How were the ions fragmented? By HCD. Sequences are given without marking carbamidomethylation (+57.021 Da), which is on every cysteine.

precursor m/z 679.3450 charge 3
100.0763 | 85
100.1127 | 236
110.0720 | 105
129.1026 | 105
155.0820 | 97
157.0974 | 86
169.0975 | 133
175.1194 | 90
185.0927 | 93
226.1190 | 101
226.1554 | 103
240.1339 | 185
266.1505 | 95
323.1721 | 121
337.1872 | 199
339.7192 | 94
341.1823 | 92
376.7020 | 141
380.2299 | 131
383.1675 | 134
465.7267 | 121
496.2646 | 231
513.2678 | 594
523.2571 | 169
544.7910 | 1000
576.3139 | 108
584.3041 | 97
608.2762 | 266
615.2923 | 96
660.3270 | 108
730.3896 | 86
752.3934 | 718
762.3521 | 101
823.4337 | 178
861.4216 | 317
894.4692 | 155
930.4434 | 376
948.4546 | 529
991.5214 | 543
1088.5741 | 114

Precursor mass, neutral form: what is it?
Subtract 1.00728 from the m/z and multiply the result by 3: 2035.013 Da.

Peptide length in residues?
It contains 22 residues.

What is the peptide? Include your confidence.
GSTHPQPGVSPPAAPAAPGPKD - 0.99

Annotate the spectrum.
110.0720 = Imm-H | 129.1026 = int(GV-28) | 155.0820 = int(PG) | 157.0974 = int(GV) | 169.0975 = int(PA) | 185.0927 = int(SP) | 226.1190 = int(PQ) | 226.1554 = int(PK) | 240.1339 = int(PAA) | 266.1505 = int(PPA) | 323.1721 = int(PQP) | 337.1872 = int(PPAA) | 341.1823 = y3-18 | 376.7020 = y8^2+ | 380.2299 = int(PGPK) | 383.1675 = b4 | 465.7267 = b10-18^2+ | 496.2646 = y11^2+ | 513.2678 = y5 | 523.2571 = b11^2+ | 544.7910 = y12^2+ | 584.3041 = y6 | 608.2762 = b6 | 752.3934 = y8 | 762.3521 = b8 | 823.4337 = y9 | 861.4216 = b9 | 894.4692 = y10 | 930.4434 = b10-18 | 948.4546 = b10 | 991.5214 = y11 | 1088.5741 = y12